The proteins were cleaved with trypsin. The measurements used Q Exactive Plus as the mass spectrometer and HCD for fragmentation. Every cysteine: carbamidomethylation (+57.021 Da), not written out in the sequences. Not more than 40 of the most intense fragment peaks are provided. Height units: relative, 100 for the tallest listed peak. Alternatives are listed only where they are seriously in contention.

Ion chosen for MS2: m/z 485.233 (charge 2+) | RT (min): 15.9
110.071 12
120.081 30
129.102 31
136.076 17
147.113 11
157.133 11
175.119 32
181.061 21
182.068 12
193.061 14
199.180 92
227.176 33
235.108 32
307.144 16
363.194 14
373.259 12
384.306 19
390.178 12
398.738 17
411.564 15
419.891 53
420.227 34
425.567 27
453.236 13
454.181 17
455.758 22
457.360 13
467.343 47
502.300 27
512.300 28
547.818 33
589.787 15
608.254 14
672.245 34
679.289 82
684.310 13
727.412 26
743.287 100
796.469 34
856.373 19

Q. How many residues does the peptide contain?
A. It contains 8 residues.

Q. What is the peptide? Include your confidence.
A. {"LLASMM[Oxidation]CK": "90%", "LLASM[Oxidation]MCK": "5%"}
The peaks do not settle the modification site.

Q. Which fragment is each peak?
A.
y1-H2O: 129.102
y1: 147.113
a2: 199.180
b2: 227.176
y2: 307.144
y3-CH4SO: 390.178
p-CH4SO++: 453.236
y3: 454.181
y5-CH4SO: 608.254
y6-CH4SO: 679.289
y6: 743.287
y7: 856.373

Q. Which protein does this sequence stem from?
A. Phosphoribosyl pyrophosphate synthase-associated protein 2 (PRPSAP2, O60256), residues 129 to 136.